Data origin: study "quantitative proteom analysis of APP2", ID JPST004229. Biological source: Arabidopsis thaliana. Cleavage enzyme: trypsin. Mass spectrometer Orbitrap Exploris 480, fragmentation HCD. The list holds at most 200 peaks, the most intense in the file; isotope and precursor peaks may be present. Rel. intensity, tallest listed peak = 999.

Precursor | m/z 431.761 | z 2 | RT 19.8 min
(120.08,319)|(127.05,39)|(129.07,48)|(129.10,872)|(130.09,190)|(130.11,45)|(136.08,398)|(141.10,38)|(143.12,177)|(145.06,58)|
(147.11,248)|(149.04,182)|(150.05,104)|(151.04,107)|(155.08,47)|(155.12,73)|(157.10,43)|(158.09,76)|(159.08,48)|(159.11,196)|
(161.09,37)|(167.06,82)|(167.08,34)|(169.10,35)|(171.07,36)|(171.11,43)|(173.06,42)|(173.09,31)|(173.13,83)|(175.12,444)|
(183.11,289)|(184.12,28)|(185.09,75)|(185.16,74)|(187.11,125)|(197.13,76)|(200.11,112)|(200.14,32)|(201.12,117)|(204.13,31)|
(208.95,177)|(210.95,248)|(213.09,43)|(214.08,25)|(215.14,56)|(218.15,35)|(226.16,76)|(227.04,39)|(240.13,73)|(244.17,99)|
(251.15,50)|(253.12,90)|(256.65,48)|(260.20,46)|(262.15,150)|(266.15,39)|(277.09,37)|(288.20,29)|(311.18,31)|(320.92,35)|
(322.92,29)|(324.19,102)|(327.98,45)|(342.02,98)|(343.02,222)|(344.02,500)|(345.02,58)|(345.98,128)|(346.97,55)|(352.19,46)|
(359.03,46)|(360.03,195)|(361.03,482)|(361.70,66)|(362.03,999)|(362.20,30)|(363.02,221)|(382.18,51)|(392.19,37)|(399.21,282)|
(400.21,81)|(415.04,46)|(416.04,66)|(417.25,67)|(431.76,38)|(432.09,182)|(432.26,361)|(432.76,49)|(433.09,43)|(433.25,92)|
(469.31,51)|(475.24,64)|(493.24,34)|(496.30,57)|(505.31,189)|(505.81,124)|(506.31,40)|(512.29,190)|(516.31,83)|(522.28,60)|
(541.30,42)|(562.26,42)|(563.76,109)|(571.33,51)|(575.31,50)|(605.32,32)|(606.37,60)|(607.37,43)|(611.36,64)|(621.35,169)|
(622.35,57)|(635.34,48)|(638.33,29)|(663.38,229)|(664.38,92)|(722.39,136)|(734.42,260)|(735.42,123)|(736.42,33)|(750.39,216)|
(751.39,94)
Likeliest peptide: KAFVIER (0.65); else KAFVEIR (0.05)
More than one peptide fits the precursor and some of the fragments.
Neutral mass: 861.507 Da
Ions assigned for the leading candidate: 175.12 is y1, 417.25 is y3, 516.31 is y4, 663.38 is y5, 734.42 is y6, 200.14 is b2, 158.09 is y1-NH3, 183.11 is b2-NH3, 120.08 is immonium F, 184.12 is b2-NH3 iso1, 664.38 is y5 iso1, 735.42 is y6 iso1, 736.42 is y6 iso2